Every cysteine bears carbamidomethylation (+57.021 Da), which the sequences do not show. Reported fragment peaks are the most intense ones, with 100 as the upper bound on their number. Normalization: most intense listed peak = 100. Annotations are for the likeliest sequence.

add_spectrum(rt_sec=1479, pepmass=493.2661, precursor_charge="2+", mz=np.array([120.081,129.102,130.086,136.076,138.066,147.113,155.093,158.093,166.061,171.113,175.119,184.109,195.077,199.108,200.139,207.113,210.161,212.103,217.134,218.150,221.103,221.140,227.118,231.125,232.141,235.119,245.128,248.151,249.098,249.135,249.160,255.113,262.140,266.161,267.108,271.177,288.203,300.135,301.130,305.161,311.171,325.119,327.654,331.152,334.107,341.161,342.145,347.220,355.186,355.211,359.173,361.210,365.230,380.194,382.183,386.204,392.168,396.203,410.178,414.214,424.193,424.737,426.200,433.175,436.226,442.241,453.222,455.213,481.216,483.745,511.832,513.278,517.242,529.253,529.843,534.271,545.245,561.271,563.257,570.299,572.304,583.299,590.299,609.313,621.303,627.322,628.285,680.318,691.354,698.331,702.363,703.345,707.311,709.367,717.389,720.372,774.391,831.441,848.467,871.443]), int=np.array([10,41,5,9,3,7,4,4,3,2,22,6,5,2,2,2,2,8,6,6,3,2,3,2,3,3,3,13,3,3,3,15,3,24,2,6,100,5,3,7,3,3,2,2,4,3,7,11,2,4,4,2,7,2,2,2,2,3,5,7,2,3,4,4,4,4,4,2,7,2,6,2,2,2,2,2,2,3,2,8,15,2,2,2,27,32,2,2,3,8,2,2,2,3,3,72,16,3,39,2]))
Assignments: 175.119 (y1); 288.203 (y2); 534.271 (y4); 621.303 (y5); 720.372 (y6); 848.467 (y7); 424.737 (y7++); 266.161 (b2); 365.230 (b3); 583.299 (b5); 698.331 (b6); 158.093 (y1-NH3); 271.177 (y2-NH3); 386.204 (y3-NH3); 517.242 (y4-NH3); 702.363 (y6-H2O); 703.345 (y6-NH3); 831.441 (y7-NH3); 248.151 (b2-H2O); 249.135 (b2-NH3); 347.220 (b3-H2O); 680.318 (b6-H2O); 334.107 (SMD internal); 433.175 (VSMD internal)
Plausible peptides:
  HKVSMDLR, very strong
PTMs: none
Monoisotopic mass: 984.5175 Da
Precursor error: +0.2 ppm
Share of listed intensity explained: 49%
Backbone bonds with an ion: 7 of 7
From protein: Troponin I, slow skeletal muscle (TNNI1, P19237)
Taxon: Homo sapiens
Residues the ladder does not order: none

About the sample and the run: The sample originates from Homo sapiens. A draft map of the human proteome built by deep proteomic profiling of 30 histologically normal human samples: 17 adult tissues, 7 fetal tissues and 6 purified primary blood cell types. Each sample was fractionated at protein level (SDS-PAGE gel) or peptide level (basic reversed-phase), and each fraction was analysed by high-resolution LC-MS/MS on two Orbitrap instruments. Experimental condition: clinical group: histologically normal; time: fetal; material: heart; extract: basic reversed-phase peptide fractionation; method: basic reversed-phase fractionation, LTQ Orbitrap Elite; fraction: 22. Proteins were cut into peptides with trypsin. Precursors were fragmented using HCD.